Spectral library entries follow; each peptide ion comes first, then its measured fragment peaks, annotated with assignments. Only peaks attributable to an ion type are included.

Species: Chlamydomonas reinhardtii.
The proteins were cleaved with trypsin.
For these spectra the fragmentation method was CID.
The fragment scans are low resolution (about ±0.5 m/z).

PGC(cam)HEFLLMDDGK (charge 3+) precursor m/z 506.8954
365.1  57 b6(2+)
421.7  97 b7(2+)
434.4  26 y4
435.4  5 y4+i
452.4  12 b4
477.9  41 b8(2+)
543.4  9 b9(2+)
565.3  100 y5
566.3  27 y5+i
581.3  15 b5
582.3  4 b5+i
600.8  13 b10(2+)
649.4  5 b11-18(2+)
658.3  48 b11(2+)
678.4  94 y6
683.0  6 y11(2+)
711.3  10 y12(2+)
728.3  30 b6
729.4  16 b6+i
791.4  28 y7
792.4  13 y7+i
841.4  39 b7
842.3  20 b7+i
938.5  7 y8
954.4  14 b8
955.4  8 b8+i
Est. probability: 99%